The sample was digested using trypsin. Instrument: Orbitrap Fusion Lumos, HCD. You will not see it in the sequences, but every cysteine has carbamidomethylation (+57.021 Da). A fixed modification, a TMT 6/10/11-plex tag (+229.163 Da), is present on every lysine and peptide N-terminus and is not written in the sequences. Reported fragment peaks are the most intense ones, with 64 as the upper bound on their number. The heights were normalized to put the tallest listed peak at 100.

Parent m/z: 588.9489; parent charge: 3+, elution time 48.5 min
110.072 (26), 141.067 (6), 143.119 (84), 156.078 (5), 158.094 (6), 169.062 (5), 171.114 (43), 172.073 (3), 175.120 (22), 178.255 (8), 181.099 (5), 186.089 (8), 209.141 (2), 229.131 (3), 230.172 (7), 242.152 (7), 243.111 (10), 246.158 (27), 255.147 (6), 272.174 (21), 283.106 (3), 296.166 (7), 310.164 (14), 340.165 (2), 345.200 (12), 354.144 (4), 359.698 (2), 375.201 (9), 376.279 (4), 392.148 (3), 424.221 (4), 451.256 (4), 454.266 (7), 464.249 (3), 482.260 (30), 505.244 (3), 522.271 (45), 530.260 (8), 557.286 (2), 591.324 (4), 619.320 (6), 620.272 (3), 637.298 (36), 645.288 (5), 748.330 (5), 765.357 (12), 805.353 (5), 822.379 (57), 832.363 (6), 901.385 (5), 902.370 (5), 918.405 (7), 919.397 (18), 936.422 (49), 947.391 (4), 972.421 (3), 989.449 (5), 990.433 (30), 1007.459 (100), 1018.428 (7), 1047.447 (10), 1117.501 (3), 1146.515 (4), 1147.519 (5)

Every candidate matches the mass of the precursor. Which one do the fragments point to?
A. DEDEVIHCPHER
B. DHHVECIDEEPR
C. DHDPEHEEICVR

Option B. Matched b and y ion counts: 2 for A, 14 for B and 3 for C.

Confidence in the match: near certain
Peaks accounted for:
H immonium 110.072
y1-NH3 158.094
y1 175.120
intact tag 230.172
y2-NH3 255.147
y2 272.174
b3++ 310.164
b1 345.200
b4++ 359.698
b5++ 424.221
a2 454.266
b2-H2O 464.249
b2 482.260
y4 530.260
a3 591.324
b3 619.320
y5 645.288
y7-NH3 901.385
y7 918.405
b6-H2O 989.449
b6 1007.459
y8 1047.447
y9 1146.515
y9 13C 1147.519